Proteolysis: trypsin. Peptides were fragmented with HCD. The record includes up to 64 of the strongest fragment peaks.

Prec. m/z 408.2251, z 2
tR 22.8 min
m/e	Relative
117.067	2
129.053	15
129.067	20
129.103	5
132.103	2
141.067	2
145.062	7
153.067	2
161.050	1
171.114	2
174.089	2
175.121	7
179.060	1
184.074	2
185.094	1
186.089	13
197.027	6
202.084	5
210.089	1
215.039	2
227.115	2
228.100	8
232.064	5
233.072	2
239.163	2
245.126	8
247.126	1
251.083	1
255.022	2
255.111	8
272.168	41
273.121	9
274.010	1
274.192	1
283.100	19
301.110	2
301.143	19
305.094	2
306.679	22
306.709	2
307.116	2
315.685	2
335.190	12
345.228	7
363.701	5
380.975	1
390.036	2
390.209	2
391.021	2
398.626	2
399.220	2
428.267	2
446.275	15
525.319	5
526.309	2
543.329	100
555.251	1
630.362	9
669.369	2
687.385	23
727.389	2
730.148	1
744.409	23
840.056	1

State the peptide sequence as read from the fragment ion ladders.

The neutral mass calculated from the precursor m/z 408.2251 and charge 2+ is 814.436 Da.

Series: y; read from: C-terminus; start: water plus a proton (19.018):
y1 175.121: +156.103 = R
y2 274.192: +99.071 = V
y3 345.228: +71.036 = A
y4 446.275: +101.047 = T
y5 543.329: +97.054 = P
y6 630.362: +87.033 = S
y7 687.385: +57.023 = G
y8 744.409: +57.024 = G
Step from the last y ion to MH+: 71.03 = A

b ions read from the N-terminal end; the starting point is a proton (1.007):
b? 129.067: +128.060 = perhaps Q, or A + G (order unknown)
b? 186.089: +57.022 = G
b? 273.121: +87.032 = S

The spectrum matches AGGSPTAVR, whose calculated mass is 814.430 Da.

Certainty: secure
Peak assignments: y1 (175.121); y2 (274.192); y3 (345.228); y4 (446.275); y5 (543.329); y5^2 (272.168); y6 (630.362); y6^2 (315.685); y7 (687.385); y8 (744.409); b2 (129.067); b3 (186.089); b4 (273.121); y4-18 (428.267); y5-18 (525.319); y6-18^2 (306.679); y7-18 (669.369); y7-18^2 (335.190); y8-18^2 (363.701); b4-18 (255.111); a4 (245.126); precursor-18^2 (399.220); int GS-28 (117.067); int GS (145.062); int AV (171.114); int GGS-18 (184.074); int SP (185.094); int GGS (202.084)